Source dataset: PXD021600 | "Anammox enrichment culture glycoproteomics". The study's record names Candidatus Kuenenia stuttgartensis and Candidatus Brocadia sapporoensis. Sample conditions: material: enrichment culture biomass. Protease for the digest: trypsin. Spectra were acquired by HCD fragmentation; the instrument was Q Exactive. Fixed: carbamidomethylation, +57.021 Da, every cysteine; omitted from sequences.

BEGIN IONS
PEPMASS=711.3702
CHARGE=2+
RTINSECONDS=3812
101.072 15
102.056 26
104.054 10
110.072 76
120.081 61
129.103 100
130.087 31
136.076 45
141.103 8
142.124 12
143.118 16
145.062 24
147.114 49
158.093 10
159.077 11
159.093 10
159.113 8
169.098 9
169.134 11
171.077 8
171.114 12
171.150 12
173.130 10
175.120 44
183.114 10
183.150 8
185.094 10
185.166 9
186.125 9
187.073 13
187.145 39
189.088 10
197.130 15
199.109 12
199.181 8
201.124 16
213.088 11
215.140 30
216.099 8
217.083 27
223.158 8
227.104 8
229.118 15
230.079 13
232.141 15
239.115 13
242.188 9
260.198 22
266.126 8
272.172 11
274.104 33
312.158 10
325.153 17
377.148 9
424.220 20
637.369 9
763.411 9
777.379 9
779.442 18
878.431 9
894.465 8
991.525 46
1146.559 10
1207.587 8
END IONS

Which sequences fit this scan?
{"LTDTPN(deam)AAYSLVR": "secure"}

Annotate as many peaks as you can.
136.076 (Y immonium) | 158.093 (y1-NH3) | 175.120 (y1) | 187.145 (a2) | 197.130 (b2-H2O) | 215.140 (b2) | 312.158 (b3-H2O) | 637.369 (y5) | 779.442 (y7) | 894.465 (y8) | 991.525 (y9) | 1207.587 (y11)

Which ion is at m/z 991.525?
That peak, m/z 991.525, is y9: the last 9 residues (PNAAYSLVR), charge 1+.

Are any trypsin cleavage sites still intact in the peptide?
Count: 0.